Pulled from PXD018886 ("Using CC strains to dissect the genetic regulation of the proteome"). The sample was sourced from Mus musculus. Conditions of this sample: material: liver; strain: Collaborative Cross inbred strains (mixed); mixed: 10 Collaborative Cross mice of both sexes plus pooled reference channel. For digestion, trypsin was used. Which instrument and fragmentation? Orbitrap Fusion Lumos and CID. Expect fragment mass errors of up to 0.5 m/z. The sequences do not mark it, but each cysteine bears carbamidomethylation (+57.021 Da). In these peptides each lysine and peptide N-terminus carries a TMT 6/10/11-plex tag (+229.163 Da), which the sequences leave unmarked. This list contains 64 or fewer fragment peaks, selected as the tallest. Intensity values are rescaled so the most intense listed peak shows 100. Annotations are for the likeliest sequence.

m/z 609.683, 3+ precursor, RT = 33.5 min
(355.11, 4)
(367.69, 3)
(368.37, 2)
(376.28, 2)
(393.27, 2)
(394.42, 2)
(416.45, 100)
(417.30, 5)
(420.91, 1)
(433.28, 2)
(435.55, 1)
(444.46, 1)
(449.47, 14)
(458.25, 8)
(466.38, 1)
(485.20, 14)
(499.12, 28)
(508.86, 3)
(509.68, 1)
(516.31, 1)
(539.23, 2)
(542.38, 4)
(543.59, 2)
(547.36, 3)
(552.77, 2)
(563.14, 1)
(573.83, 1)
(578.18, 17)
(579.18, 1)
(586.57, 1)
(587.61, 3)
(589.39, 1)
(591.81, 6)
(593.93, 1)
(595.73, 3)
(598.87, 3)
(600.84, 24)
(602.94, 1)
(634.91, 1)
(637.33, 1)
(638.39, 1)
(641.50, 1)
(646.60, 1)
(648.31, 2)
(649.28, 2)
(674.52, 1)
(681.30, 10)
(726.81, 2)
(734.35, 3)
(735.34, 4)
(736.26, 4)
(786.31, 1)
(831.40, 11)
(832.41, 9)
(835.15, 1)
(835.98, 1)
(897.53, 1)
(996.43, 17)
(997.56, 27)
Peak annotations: y2 +GK (433.28), y5 +PGF (734.35), y5++ (367.69), y6 +P (831.40), y6++ (416.45), b6++ (449.47), b7 +V (996.43), b7++ (499.12), b8++ +P (547.36), b9++ +P (595.73), b2-H2O (485.20)
Peptide call: SWVTHGVPPGFGK
Certainty: 99%
PTMs: only the fixed ones; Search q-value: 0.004; Protein: Dimethylglycine dehydrogenase, mitochondrial (Dmgdh, Q9DBT9); Protein positions: 316-328; Specificity: one end was not made by the enzyme